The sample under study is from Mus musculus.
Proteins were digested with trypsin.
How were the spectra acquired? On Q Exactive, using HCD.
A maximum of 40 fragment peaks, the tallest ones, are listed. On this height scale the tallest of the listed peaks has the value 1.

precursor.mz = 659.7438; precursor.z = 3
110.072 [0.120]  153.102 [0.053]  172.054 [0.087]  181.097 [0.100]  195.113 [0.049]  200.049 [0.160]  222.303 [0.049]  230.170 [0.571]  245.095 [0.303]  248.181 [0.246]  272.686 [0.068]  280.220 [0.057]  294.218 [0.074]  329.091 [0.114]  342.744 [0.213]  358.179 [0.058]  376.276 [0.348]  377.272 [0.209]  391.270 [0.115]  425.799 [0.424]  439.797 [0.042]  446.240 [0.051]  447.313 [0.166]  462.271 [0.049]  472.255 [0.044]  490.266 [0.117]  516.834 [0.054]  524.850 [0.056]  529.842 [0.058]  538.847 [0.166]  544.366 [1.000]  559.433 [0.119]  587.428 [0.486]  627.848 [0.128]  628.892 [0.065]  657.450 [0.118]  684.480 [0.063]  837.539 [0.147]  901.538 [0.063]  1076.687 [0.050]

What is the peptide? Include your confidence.
(tmt)-K(tmt)PPPPTPM(ox)IPAK(tmt), 99%

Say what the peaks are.
195.113 (int(PP)), 230.170 (tag ion), 245.095 (int(PM(ox))), 272.686 (y3 2+), 294.218 (b1 2+), 342.744 (b2 2+), 358.179 (int(PM(ox)I)), 376.276 (y1), 391.270 (b3 2+), 439.797 (b4 2+), 447.313 (y2), 490.266 (int(PPPPT)), 529.842 (b6-H2O 2+), 538.847 (b6 2+), 544.366 (y3), 559.433 (a1), 587.428 (b1), 657.450 (y4), 684.480 (b2), 837.539 (y6-CH4SO), 901.538 (y6), 1076.687 (b6)

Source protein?
Titin (Ttn, A2ASS6), residues 9900 to 9911.

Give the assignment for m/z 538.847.
Peak m/z 538.847 -> b6 2+: the first 6 residues (KPPPPT), charge 2+.

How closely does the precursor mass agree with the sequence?
The error is -0.3 ppm, given a calculated m/z of 659.7440.

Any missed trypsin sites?
The peptide contains none.